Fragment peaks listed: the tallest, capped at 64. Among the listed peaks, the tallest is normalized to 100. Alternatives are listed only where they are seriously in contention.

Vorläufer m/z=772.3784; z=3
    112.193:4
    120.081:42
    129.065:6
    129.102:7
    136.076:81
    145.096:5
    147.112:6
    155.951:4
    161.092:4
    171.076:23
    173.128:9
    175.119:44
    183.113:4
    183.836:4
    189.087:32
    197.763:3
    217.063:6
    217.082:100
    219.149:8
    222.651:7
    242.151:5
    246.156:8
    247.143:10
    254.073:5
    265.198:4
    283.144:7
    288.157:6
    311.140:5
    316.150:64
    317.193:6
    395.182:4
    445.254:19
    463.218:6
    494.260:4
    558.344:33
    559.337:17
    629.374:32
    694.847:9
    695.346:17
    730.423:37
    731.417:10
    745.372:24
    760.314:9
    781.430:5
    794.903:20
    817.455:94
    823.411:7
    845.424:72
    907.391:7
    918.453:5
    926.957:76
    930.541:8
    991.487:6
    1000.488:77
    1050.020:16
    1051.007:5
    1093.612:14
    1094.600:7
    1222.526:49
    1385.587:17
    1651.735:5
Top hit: TDVFYTVTGTDYISTALQAAR plus a sodium ion in place of a proton (+21.982 Da), site not determined (confidence 0.90)
From protein: Beta-xylanase (CERSUDRAFT_59733, M2QYI8) | Location: 225-245
Peak labels:
- 175.119: y(1)
- 246.156: y(2)
- 317.193: y(3)
- 445.254: y(4)
- 558.344: y(5)
- 629.374: y(6)
- 730.423: y(7)
- 817.455: y(8)
- 930.541: y(9)
- 1093.612: y(10)
- 694.847: y(13)(2+)
- 745.372: y(14)(2+)
- 794.903: y(15)(2+)
- 845.424: y(16)(2+)
- 926.957: y(17)(2+)
- 1000.488: y(18)(2+)
- 1050.020: y(19)(2+)
- 217.082: b(2)
- 316.150: b(3)
- 463.218: b(4)
- 1222.526: b(11)
- 1385.587: b(12)
- 918.453: y(17)-NH3(2+)
- 991.487: y(18)-H2O(2+)
- 189.087: a(2)
- 288.157: a(3)
- 219.149: internal VF-CO
- 242.151: internal LQ
- 247.143: internal VF
- 283.144: internal FY-CO
- 311.140: internal FY
- 120.081: immonium F
- 136.076: immonium Y

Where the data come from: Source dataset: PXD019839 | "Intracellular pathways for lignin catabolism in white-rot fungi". The study's record names Trametes versicolor and Gelatoporia subvermispora. Proteins were cut into peptides with trypsin. MS used: Q Exactive.